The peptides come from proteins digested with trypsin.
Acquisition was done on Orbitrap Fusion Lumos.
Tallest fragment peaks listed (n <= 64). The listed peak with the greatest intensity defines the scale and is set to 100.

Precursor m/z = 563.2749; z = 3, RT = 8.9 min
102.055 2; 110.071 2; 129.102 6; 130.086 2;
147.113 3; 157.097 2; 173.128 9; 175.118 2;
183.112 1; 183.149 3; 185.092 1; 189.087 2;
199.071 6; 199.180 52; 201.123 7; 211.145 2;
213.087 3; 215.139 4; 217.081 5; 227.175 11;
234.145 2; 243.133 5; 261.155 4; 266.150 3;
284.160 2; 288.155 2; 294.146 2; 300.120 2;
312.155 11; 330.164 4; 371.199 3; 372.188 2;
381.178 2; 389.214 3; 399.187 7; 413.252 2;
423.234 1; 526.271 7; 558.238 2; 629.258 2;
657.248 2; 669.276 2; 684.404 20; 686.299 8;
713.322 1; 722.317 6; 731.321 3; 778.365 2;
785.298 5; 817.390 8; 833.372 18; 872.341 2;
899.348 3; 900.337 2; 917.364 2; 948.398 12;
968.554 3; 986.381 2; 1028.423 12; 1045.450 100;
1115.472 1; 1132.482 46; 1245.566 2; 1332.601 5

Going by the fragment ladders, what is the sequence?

Neutral precursor mass: 1686.803 Da, from m/z 563.2749 at charge 3+.

y ladder from the C-terminus, baseline water + proton = 19.018:
y1 147.113: +128.095 = K
y2 261.155: +114.042 = N
y3 389.214: +128.059 = Q
y4 526.271: +137.057 = H
y5 686.299: +160.028 = C(+57.02)
y6 833.372: +147.073 = F
y7 948.398: +115.026 = D
y8 1045.450: +97.052 = P
y9 1132.482: +87.032 = S
y10 1245.566: +113.084 = L/I
y11 1332.601: +87.035 = S
Last y -> MH+ (whole peptide): 355.21 = residues left unassigned

Partial sequence: (355.21 Da)SLSPDFC[+57.0215]HQNK. Any L could be I.

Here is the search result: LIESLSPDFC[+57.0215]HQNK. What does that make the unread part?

355.21 Da is LIE, whose residues add up to 355.211.
Peptide mass: 1686.804 Da (calculated).

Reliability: almost certain, 99%
Assigned peaks:
y8: 1045.450
a2: 199.180
y9: 1132.482
y6: 833.372
y7: 948.398
y8-NH3: 1028.423
internal-IES-H2O: 312.155
b2: 227.175
internal-SL-CO: 173.128
y5: 686.299
y4: 526.271
internal-SL: 201.123
y1-H2O: 129.102
y12-H2O(2+): 722.317
internal-ES-H2O: 199.071
internal-ES: 217.081
y11: 1332.601
internal-IE: 243.133
internal-PDFC[+57.0215]HQ: 785.298
y2: 261.155
internal-IES: 330.164
internal-IE-CO: 215.139
y1: 147.113
internal-PD: 213.087
y12(2+): 731.321
y3: 389.214
y3-NH3: 372.188
internal-SLS: 288.155
internal-PDFC[+57.0215]H: 657.248
internal-SPD: 300.120
y10: 1245.566
internal-SP-CO: 157.097
y5-NH3: 669.276
H immonium: 110.071
y1-NH3: 130.086
internal-ES-CO: 189.087
E immonium: 102.055
internal-SL-H2O: 183.112
internal-SP: 185.092